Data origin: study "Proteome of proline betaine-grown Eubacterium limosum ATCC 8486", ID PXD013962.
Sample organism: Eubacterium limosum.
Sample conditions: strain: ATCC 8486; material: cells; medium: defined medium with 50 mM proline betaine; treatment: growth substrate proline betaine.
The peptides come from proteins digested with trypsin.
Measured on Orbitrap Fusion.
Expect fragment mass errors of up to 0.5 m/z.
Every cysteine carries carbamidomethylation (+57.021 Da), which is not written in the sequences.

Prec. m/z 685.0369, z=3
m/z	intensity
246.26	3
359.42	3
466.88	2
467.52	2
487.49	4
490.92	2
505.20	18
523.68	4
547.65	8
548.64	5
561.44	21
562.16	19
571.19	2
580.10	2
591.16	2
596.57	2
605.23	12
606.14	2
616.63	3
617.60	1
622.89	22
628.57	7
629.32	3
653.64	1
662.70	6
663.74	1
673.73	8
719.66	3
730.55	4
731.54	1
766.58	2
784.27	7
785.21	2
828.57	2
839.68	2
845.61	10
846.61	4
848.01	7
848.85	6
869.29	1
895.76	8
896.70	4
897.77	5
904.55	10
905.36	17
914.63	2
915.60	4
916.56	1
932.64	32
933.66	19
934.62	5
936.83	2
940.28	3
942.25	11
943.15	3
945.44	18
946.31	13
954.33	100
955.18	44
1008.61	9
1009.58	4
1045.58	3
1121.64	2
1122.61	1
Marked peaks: y2+ (246.26); y3+ (359.42); y8++ (466.88); y4+ (487.49); b9++ (505.20); y9++ (523.68); b10++ (561.44); y10++ (580.10); b11++ (605.23); y5+ (616.63); y5+ isotope (617.60); b12++ (662.70); b13++ (719.66); y6+ (730.55); y6+ isotope (731.54); b14++ (784.27); y7+ (845.61); y7+ isotope (846.61); b15++ (848.01); b16++ (904.55); y8-NH3+ (915.60); y8-NH3+ isotope (916.56); y8+ (932.64); y8+ isotope (933.66); y16++ (942.25); b17++ (954.33); b9+ (1008.61); b9+ isotope (1009.58); y9+ (1045.58); b10+ (1121.64); b10+ isotope (1122.61)
Interpretation: GIPTHFIELLSDNEQLVK, very strong
Calculated monoisotopic mass: 2052.0892 Da
Backbone bonds with an ion: 11 of 17
Taxon: Eubacterium limosum
Observed mass: 2052.089 Da